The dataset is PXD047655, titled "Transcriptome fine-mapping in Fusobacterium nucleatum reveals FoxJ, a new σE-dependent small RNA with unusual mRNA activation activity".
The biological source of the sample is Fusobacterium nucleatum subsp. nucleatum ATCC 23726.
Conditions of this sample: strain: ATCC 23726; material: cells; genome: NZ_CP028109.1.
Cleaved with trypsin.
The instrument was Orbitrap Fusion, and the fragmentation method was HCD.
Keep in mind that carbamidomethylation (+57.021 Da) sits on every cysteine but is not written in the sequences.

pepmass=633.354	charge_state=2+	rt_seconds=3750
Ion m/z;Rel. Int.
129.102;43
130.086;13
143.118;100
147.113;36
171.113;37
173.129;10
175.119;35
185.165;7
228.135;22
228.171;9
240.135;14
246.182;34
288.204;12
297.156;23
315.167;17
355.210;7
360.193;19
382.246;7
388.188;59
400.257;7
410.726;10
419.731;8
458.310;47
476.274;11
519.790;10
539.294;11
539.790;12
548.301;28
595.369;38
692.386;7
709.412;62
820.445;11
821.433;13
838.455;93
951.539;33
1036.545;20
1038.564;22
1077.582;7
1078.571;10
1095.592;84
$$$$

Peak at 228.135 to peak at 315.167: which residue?
The separation is 87.032, consistent with serine (S) at residue mass 87.032.

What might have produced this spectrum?
GIGSIENHGLIR
How sure: 0.99

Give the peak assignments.
a2 at 143.12, y7 at 838.46, y10 at 1095.59, y6 at 709.41, y4 at 458.31, y5 at 595.37, b2 at 171.11, y1 at 175.12, y8 at 951.54, y10 2+ at 548.30, b4-H2O at 297.16, y9 at 1038.56, b3 at 228.14, b4 at 315.17, y7-NH3 at 821.43, y2 at 288.20, y10-NH3 2+ at 539.79, y8 2+ at 476.27, y10-H2O 2+ at 539.29, y7-H2O at 820.45, y9 2+ at 519.79, y10-NH3 at 1078.57, y7-H2O 2+ at 410.73, y7 2+ at 419.73, y6-NH3 at 692.39, y10-H2O at 1077.58, y6 2+ at 355.21

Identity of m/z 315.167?
Assignment for m/z 315.167: b4, i.e. the first 4 residues (GIGS), charge 1+.

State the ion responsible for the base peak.
Assignment for m/z 143.118: a2, i.e. the first 2 residues (GI), charge 1+, minus CO.

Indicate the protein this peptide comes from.
Autotransporter beta-domain protein (HMPREF0397_1283, D5RDJ8), residues 1715 to 1726.

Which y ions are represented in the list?
y1, y2, y4, y5, y6, y7, y8, y9 and y10.